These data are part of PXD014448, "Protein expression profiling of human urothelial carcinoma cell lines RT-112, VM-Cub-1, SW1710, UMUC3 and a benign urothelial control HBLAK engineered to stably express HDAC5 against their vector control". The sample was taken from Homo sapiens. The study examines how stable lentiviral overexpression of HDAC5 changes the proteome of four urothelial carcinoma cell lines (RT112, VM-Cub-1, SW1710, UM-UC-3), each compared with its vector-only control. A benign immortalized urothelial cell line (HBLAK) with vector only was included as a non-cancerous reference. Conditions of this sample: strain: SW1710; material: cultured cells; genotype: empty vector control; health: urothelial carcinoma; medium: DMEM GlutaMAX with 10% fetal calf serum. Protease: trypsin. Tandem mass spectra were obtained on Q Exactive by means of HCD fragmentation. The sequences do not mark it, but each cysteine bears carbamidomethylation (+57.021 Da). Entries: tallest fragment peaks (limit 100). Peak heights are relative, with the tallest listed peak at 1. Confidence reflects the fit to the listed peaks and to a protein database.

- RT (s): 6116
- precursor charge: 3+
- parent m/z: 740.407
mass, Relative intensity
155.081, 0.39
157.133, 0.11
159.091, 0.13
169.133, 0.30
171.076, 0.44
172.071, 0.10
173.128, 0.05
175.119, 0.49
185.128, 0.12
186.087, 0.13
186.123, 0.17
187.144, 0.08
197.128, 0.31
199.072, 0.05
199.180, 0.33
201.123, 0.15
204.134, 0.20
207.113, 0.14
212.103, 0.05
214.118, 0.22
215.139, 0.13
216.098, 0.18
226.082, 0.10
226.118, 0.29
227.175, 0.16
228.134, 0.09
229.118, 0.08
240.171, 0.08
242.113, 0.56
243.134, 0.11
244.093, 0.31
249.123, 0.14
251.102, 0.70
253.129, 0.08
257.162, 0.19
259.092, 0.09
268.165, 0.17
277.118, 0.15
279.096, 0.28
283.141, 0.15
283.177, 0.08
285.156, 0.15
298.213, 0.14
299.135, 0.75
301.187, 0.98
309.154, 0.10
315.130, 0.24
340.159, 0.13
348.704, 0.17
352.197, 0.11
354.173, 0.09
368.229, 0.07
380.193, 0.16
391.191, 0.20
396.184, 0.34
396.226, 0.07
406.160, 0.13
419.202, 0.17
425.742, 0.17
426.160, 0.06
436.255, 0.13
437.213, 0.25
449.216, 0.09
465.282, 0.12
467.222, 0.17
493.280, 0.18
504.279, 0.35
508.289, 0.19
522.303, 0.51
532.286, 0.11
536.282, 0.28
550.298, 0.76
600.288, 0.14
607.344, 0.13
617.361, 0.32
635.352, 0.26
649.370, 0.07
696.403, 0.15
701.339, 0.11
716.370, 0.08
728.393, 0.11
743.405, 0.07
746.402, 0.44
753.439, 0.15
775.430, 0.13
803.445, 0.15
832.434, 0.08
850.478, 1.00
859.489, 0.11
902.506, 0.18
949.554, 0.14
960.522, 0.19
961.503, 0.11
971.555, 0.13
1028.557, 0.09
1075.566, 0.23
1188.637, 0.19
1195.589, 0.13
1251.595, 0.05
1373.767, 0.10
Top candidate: (carb)-AGAGPAPGLPGAGGPVVPGPGAGIPGK - very weak, 35%; alternatively other - moderate, 65%
Annotation: {"b2+": 172.071, "y2-H2O+": 186.123, "y2+": 204.134, "y3-H2O+": 283.177, "y3+": 301.187, "y8++": 348.704, "y10++": 425.742, "y8+": 696.403, "b10+": 832.434, "y10+": 850.478, "y11+": 949.554}